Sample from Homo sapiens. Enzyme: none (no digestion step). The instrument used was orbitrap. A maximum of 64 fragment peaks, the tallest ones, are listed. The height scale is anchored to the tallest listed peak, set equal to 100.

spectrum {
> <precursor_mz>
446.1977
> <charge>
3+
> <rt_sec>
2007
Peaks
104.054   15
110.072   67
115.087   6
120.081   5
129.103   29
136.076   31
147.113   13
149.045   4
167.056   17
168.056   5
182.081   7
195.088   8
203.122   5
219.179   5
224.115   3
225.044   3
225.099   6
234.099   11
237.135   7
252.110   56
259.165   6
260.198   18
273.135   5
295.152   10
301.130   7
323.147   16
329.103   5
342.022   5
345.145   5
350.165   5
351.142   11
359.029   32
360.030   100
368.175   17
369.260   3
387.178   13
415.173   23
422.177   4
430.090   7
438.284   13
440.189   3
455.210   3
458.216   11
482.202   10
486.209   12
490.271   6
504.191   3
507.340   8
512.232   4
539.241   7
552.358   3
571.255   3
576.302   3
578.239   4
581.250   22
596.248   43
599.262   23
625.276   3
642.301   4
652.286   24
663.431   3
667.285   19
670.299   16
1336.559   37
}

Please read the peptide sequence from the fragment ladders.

Given a precursor m/z of 446.1977 and a charge of 3+, the neutral mass equals 1335.571 Da.

The y ladder begins at 19.018 (water plus a proton) and is read from the C-terminus:
y1 182.081: +163.063 = Y
y2 345.145: +163.064 = Y
y3 482.202: +137.057 = H
y ion 596.248: +114.046 = possibly N, or G + G
y ion 667.285: +71.037 = A
The last y ion falls 669.29 short of MH+, which corresponds to a gap (residues unknown)

b series, N-terminal residue first, counted from a proton (1.007):
b ion 368.175: +367.168 = a gap (residues unknown)
b ion 455.210: +87.035 = S
b ion 512.232: +57.022 = G
b ion 599.262: +87.030 = S
b ion 670.299: +71.037 = A

Partial sequence: {367.168}SGSAA{114.046}HYY.

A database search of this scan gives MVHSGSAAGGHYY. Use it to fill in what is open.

The gap of 367.168 is MVH, calculated 367.168.
The gap of 114.046 is GG, calculated 114.043.
Whole peptide: calculated 1335.567 Da, measured 1335.571.

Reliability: 0.99
Peaks accounted for:
182.081	y1
345.145	y2
482.202	y3
596.248	y5
667.285	y6
368.175	b3
455.210	b4
512.232	b5
599.262	b6
670.299	b7
350.165	b3-H2O
581.250	b6-H2O
652.286	b7-H2O
203.122	a2
642.301	a7
440.189	p-H2O+++
252.110	internal GGH
323.147	internal AGGH
415.173	internal GGHY
104.054	imm M
110.072	imm H
136.076	imm Y